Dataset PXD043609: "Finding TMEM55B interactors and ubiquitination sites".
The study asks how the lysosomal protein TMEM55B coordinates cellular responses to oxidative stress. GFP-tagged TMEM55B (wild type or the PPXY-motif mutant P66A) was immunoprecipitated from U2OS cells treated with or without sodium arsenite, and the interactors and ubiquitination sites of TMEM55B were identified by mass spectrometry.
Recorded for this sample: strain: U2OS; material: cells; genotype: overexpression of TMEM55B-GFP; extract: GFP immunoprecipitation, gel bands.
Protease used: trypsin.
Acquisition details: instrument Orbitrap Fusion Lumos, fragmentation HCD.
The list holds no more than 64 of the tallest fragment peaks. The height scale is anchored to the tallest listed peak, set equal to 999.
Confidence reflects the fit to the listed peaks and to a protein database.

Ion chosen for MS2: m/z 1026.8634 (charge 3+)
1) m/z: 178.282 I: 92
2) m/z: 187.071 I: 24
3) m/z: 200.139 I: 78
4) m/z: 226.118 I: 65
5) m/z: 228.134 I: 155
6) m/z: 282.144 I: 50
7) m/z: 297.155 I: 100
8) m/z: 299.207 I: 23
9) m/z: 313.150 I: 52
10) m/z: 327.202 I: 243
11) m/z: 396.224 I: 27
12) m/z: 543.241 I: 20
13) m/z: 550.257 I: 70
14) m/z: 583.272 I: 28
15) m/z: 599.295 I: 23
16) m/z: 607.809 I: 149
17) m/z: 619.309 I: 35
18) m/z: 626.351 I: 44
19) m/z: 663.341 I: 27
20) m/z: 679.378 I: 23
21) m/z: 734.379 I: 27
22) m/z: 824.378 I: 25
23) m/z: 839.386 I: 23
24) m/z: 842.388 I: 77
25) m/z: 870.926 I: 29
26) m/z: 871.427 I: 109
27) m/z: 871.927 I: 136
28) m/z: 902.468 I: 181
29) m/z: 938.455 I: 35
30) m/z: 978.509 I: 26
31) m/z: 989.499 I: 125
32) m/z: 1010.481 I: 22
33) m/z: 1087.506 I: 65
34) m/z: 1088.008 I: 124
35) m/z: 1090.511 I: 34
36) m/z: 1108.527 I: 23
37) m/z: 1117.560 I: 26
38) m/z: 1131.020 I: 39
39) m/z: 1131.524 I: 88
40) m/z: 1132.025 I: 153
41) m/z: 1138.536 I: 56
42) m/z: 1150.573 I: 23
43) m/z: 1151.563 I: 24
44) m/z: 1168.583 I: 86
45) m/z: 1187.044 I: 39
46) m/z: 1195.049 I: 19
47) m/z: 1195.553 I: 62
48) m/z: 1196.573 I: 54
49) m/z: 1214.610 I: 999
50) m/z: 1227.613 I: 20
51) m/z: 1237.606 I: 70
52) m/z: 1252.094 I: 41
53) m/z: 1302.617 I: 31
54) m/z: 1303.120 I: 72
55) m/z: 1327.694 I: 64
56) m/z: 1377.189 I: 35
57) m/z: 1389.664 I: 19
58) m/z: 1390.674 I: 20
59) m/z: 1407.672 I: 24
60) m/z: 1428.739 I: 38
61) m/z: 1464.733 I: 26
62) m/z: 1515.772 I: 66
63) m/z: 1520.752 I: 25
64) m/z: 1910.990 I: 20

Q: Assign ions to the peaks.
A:
550.257,y5+
663.341,y6+
734.379,y7+
902.468,y9+
989.499,y10+
1117.560,y11+
1214.610,y12+
607.809,y12++
1327.694,y13+
1428.739,y14+
1515.772,y15+
1910.990,y19+
228.134,b2+
327.202,b3+
626.351,b6+
1168.583,b12+
1464.733,b15+
599.295,y12-NH3++
1150.573,b12-H2O+
1151.563,b12-NH3+
200.139,a2+
299.207,a3+
187.071,int. GE
226.118,int. PQ
297.155,int. PAQ
313.150,int. PQS
396.224,int. PAQV
543.241,int. PGESTA
583.272,int. PTTPGE

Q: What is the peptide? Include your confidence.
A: NLVPTTPGESTAPAQVSTLPQSPAALSSSNR (near certain, 99%)